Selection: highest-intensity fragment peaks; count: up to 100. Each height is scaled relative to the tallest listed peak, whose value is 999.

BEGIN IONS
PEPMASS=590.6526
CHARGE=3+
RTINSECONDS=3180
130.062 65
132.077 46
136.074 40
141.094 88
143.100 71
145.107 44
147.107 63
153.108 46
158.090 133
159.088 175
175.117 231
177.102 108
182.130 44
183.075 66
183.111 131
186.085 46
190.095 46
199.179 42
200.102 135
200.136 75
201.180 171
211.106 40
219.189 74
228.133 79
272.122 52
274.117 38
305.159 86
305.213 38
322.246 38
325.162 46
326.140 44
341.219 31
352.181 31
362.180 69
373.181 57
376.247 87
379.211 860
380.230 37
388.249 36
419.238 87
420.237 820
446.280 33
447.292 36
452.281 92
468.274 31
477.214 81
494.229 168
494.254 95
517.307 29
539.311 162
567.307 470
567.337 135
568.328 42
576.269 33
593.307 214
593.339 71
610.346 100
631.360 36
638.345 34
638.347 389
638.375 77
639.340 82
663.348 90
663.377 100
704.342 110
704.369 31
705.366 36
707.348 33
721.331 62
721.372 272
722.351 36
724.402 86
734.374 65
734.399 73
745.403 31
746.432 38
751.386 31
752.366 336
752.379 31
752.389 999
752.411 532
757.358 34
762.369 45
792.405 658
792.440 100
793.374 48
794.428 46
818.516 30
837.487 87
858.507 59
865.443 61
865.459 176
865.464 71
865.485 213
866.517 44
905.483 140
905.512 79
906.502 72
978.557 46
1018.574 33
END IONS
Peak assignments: 175.117 [y1]; 379.211 [y3]; 494.229 [y4]; 593.307 [y5]; 721.372 [y6]; 792.405 [y7]; 905.483 [y8]; 1018.574 [y9]; 420.237 [b1]; 567.307 [b2]; 638.345 [b3]; 752.389 [b4]; 865.464 [b5]; 978.557 [b6]; 158.090 [y1-NH3]; 305.159 [y2-NH3]; 362.180 [y3-NH3]; 477.214 [y4-NH3]; 576.269 [y5-NH3]; 704.342 [y6-NH3]; 352.181 [y6-H2O(2+)]; 734.374 [b4-H2O]; 539.311 [a2]; 610.346 [a3]; 186.085 [int(AN)]; 200.102 [int(AQ)]; 228.133 [int(NL)]; 272.122 [int(VDG)]; 341.219 [int(NLL)]; 305.213 [cleaved tag]
Hits: {"[+304.2054]-DFANLLAQVDGFR": 0.99}
Mods: an iTRAQ 8-plex tag on the N-terminus | Formula: C73[13C]7H124N21[15N]O23 | Calculated monoisotopic mass: 1768.9415 Da | Precursor mass error: -3.1 ppm | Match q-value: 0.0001 | Neutral mass: 1768.936 Da

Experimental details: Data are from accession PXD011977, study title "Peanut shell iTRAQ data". The origin of the sample is Arachis hypogaea. Conditions of this sample: run type: fraction series; material: shell; extract: high-pH reversed-phase peptide fraction; itraq channels: mixed treatment conditions. The protease used was trypsin. Note that the instrument was TripleTOF 5600.